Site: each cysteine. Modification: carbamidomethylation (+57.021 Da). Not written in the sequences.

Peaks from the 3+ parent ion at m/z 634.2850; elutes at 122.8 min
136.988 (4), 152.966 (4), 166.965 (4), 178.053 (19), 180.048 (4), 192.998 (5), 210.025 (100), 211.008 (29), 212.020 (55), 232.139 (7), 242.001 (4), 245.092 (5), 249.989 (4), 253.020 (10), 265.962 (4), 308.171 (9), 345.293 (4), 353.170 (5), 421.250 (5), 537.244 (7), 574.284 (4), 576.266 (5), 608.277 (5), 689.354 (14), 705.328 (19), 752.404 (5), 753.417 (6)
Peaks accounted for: y2 at 232.139; y7++ at 353.170; y5 at 537.244; b5 at 576.266; y6 at 608.277; y7 at 705.328
Top candidate: EIADFEFADGTPASMSGR
Assignment confidence: 90%
Modified residues: none | Elemental formula: C81H121N21O30S | Matched intensity: 14% | Bonds covered: 5 of 17 | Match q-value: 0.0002

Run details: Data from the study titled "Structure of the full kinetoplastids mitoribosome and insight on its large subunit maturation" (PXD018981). The study covers Leishmania tarentolae and Trypanosoma cruzi cruzi. For digestion, trypsin was used. The measurements were made on Q Exactive.